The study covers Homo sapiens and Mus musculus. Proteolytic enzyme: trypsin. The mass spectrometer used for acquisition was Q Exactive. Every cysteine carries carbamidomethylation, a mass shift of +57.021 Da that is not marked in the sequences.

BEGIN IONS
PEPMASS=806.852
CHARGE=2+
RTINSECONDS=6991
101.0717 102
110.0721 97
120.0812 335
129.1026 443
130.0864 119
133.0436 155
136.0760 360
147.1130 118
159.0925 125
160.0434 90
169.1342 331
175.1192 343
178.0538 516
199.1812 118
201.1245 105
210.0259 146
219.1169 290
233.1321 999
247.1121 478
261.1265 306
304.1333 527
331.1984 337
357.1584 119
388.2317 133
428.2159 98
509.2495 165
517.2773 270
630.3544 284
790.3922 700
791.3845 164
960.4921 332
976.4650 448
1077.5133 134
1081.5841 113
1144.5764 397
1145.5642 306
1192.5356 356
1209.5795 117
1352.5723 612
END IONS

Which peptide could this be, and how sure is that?
M[Oxidation]LCDTWCIEAAAR
Estimated probability: 99%
Other contenders: none

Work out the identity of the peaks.
ion	m/z
a2	233.1321
y7	790.3922
y11	1352.5723
y8	976.4650
y10	1192.5356
y1	175.1192
b2	261.1265
y6	630.3544
y5	517.2773
immonium C(cam)	133.0436
y9	1077.5133
y4	388.2317
immonium W	159.0925
b3-CH4SO	357.1584